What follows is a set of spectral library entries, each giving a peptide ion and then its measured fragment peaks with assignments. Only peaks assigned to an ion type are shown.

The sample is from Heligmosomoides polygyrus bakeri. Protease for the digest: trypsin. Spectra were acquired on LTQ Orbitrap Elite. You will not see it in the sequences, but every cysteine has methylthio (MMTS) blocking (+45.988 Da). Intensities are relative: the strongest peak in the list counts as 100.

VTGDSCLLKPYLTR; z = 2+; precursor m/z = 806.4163
175.117 24 y1
576.811 11 y9++
620.333 32 y10++
649.367 100 y5
706.355 51 y12++
710.367 11 b13-H2O++
722.276 11 b7
756.881 78 y13++
777.449 63 y6
890.547 46 y7
1003.631 18 y8
1152.624 15 y9
1411.684 29 y12
Certainty: high

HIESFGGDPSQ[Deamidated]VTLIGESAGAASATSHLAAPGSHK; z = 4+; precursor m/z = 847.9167
102.054 2 imm(E)
215.138 3 TL internal
251.147 3 b2
300.155 3 IGE internal
470.712 4 b9++
505.223 3 b10-H2O++
514.230 3 b10++
525.278 14 y5
569.745 13 b11-H2O++
578.750 7 b11++
596.319 4 y6
614.292 3 b5
628.283 10 b12++
632.332 3 y13++
640.657 3 y21+++
667.348 8 y7
669.802 38 b13-H2O++
678.805 25 b13++
703.362 5 y15++
726.344 23 b14-H2O++
728.335 2 b7
731.874 26 y16++
735.350 4 b14++
767.393 15 y17++
780.439 3 y8
791.893 5 b15++
810.908 20 y18++
820.404 3 b16++
843.363 25 b8
866.425 4 y19-H2O++
875.430 18 y19++
894.934 8 y20-H2O++
903.940 100 y20++
917.500 2 y9
951.478 4 y21-H2O++
960.482 51 y21++
1004.529 2 y10
1009.431 3 b10-H2O
1017.023 13 y22++
1027.447 5 b10
1067.547 17 y23++
1105.576 3 y11
1117.084 4 y24++
1156.490 13 b11
1176.611 2 y12
1255.561 5 b12
1263.641 4 y13
1334.686 2 y14
1338.596 9 b13-H2O
1356.603 5 b13
1469.692 6 b14
Certainty: high

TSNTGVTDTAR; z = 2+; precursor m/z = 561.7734
161.092 24 a2
171.078 7 b2-H2O
175.119 9 y1
189.087 27 b2
202.084 6 SN internal
216.097 16 NT internal
285.119 8 b3-H2O
303.130 12 b3
347.203 16 y3
386.167 5 b4-H2O
401.708 5 y8-H2O++
404.178 10 b4
410.712 4 y8++
443.186 5 b5-H2O
458.726 33 y9-H2O++
462.232 12 y4
467.734 3 y9++
502.241 14 y10-H2O++
662.348 27 y6
719.368 100 y7
802.403 6 y8-H2O
820.416 52 y8
917.435 13 y9-NH3
934.460 39 y9
1021.485 7 y10
Certainty: high